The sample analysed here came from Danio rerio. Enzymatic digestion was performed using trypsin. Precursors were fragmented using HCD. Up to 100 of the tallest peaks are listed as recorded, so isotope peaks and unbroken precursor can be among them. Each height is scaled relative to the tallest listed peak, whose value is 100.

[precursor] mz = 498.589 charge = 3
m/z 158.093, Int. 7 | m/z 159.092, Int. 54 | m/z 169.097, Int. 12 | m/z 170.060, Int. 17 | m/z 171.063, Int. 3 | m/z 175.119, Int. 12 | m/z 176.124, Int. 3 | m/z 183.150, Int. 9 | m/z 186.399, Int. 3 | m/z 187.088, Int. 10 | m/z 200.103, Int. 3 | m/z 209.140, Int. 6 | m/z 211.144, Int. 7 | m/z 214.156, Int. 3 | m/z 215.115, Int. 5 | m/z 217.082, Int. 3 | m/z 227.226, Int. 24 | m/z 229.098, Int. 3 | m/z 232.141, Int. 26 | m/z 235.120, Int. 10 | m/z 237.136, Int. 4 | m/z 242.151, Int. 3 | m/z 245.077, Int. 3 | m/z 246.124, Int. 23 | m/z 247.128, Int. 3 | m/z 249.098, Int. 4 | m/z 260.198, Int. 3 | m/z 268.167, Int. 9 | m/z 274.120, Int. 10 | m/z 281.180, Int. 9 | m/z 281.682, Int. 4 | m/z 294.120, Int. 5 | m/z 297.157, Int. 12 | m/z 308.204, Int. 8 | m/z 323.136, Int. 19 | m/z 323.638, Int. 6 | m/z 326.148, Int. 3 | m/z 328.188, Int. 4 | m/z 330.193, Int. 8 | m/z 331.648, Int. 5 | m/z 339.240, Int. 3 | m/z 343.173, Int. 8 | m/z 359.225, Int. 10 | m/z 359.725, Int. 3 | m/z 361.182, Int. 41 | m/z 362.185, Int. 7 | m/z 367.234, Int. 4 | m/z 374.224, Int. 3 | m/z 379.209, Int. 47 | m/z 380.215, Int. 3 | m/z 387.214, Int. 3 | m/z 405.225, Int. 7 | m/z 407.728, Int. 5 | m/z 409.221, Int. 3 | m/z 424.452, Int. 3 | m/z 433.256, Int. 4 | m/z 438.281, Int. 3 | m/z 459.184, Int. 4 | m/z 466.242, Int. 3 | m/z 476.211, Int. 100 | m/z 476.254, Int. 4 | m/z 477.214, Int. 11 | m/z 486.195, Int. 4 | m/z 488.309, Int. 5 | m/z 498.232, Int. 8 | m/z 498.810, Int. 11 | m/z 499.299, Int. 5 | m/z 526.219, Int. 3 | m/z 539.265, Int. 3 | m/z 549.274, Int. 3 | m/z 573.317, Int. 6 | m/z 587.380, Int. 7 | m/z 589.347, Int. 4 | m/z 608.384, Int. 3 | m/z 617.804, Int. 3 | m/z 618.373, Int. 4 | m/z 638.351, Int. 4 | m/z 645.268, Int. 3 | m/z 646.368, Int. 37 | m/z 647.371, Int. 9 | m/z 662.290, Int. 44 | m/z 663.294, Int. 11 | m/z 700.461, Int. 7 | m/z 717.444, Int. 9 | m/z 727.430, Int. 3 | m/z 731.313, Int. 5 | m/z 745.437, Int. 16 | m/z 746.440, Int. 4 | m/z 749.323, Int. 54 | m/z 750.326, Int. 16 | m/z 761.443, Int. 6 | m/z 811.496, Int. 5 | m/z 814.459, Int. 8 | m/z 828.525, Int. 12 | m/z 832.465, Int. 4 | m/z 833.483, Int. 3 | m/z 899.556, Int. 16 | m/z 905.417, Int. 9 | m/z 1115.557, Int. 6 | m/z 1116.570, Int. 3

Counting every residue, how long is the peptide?
13 residues long.

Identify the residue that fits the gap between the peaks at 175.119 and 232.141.
The residue mass of glycine (G) is 57.021, which matches the gap of 57.022.

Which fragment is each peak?
476.211 = y4 | 159.092 = imm. W | 749.323 = y6 | 379.209 = b3 | 662.290 = y5 | 361.182 = y3 | 646.368 = b6 | 232.141 = y2 | 246.124 = int(SW-CO) | 323.136 = y5-NH3^2 | 745.437 = b7 | 750.326 = y6 isotope | 175.119 = y1 | 663.294 = y5 isotope | 477.214 = y4 isotope | 235.120 = int(HP) | 274.120 = int(SW) | 268.167 = int(PLG) | 183.150 = int(PL-CO) | 905.417 = y8 | 647.371 = b6 isotope | 717.444 = a7 | 343.173 = y3-H2O | 814.459 = b8-H2O | 158.093 = y1-NH3 | 211.144 = int(PL) | 405.225 = int(HPLG) | 362.185 = y3 isotope | 1115.557 = y10 | 323.638 = y5-NH3^2 isotope | 215.115 = y2-NH3 | 331.648 = y5^2 | 731.313 = y6-H2O | 367.234 = int(PLGV) | 618.373 = a6 | 832.465 = b8 | 746.440 = b7 isotope | 589.347 = b5 | 459.184 = y4-NH3 | 247.128 = int(SW-CO) isotope | 645.268 = y5-NH3 | 380.215 = b3 isotope | 242.151 = b2 | 549.274 = y10-H2O^2 | 214.156 = a2 | 617.804 = y11-H2O^2 | 1116.570 = y10 isotope | 176.124 = y1 isotope | 217.082 = int(DE-CO) | 727.430 = b7-H2O | 245.077 = int(DE)

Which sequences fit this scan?
LQHPLGVSWDEGR
How sure: secure, 99%

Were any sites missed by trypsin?
It has none.